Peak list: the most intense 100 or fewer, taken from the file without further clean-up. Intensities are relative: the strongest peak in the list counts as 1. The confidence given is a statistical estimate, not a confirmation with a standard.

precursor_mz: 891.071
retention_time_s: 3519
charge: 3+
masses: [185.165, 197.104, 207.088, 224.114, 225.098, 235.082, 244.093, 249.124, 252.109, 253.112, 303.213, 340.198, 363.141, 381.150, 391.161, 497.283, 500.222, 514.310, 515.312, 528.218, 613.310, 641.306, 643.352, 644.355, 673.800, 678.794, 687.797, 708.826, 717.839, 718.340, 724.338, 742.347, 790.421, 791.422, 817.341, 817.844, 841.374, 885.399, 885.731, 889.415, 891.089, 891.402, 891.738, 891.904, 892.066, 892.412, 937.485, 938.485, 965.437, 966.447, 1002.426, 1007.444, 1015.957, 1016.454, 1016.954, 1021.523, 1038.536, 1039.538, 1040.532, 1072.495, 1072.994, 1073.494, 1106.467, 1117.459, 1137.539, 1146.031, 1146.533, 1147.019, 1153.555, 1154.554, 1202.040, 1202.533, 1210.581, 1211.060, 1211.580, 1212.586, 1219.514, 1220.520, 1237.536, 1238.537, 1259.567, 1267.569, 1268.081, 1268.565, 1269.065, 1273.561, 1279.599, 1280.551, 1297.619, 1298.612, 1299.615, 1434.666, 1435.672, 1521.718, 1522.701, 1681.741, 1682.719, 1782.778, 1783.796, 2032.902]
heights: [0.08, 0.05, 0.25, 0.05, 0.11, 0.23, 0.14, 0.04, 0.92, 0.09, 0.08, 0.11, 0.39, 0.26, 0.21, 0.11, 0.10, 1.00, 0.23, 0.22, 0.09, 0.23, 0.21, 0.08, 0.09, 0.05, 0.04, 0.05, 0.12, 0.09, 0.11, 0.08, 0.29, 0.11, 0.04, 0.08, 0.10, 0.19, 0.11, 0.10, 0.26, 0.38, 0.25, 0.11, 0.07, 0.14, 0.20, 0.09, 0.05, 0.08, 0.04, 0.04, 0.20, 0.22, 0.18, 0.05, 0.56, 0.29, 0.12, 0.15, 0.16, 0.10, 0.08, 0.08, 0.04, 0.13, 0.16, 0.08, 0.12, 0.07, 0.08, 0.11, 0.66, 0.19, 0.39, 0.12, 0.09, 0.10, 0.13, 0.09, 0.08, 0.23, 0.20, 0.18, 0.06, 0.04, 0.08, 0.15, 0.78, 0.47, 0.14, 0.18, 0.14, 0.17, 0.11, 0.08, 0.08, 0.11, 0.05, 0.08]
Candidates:
1) HNEFLTFTC(cam)SHSGDTFFEPNKR (0.99)
Chemical formula: C118H167N33O37S
Calculated mass: 2670.1921 Da
Bonds covered: 19 of 21
Observed mass: 2670.191 Da
Order not shown by the fragments: P19-N20, K21-R22
Assignments:
m/z 303.213: y2
m/z 514.310: y4
m/z 643.352: y5
m/z 790.421: y6
m/z 937.485: y7
m/z 1038.536: y8
m/z 1153.555: y9
m/z 1210.581: y10
m/z 1297.619: y11
m/z 1434.666: y12
m/z 717.839: y12(2+)
m/z 1521.718: y13
m/z 1681.741: y14
m/z 841.374: y14(2+)
m/z 1782.778: y15
m/z 965.437: y16(2+)
m/z 1015.957: y17(2+)
m/z 1072.495: y18(2+)
m/z 1146.031: y19(2+)
m/z 1267.569: y21(2+)
m/z 252.109: b2
m/z 381.150: b3
m/z 528.218: b4
m/z 641.306: b5
m/z 742.347: b6
m/z 889.415: b7
m/z 1237.536: b10
m/z 687.797: b11(2+)
m/z 817.341: b14(2+)
m/z 497.283: y4-NH3
m/z 1021.523: y8-NH3
m/z 1279.599: y11-H2O
m/z 708.826: y12-H2O(2+)
m/z 1137.539: y19-NH3(2+)
m/z 1202.040: y20-NH3(2+)
m/z 235.082: b2-NH3
m/z 363.141: b3-H2O
m/z 724.338: b6-H2O
m/z 1219.514: b10-H2O
m/z 1220.520: b10-NH3
m/z 678.794: b11-H2O(2+)
m/z 224.114: a2
m/z 500.222: a4
m/z 613.310: a5
m/z 885.399: p-NH3(3+)
m/z 197.104: internal SH-CO
m/z 207.088: internal SH-H2O
m/z 225.098: internal SH
m/z 244.093: internal NE
m/z 249.124: internal TF
m/z 340.198: internal PNK
m/z 391.161: internal NEF
m/z 253.112: b2 isotope
m/z 515.312: y4 isotope
m/z 644.355: y5 isotope
m/z 718.340: y12(2+) isotope
m/z 791.422: y6 isotope
m/z 817.844: b14(2+) isotope
m/z 885.731: p-NH3(3+) isotope
m/z 938.485: y7 isotope
m/z 1016.454: y17(2+) isotope
m/z 1016.954: y17(2+) 2nd isotope
m/z 1039.538: y8 isotope
m/z 1040.532: y8 2nd isotope
m/z 1072.994: y18(2+) isotope
m/z 1073.494: y18(2+) 2nd isotope
m/z 1146.533: y19(2+) isotope
m/z 1154.554: y9 isotope
m/z 1202.533: y20-NH3(2+) isotope
m/z 1211.580: y10 isotope
m/z 1212.586: y10 2nd isotope
m/z 1238.537: b10 isotope
m/z 1268.081: y21(2+) isotope
m/z 1298.612: y11 isotope
m/z 1299.615: y11 2nd isotope
m/z 1435.672: y12 isotope
m/z 1783.796: y15 isotope

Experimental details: Sample origin: Dreissena polymorpha. Proteins were digested with trypsin. For these measurements the instrument was Q Exactive HF.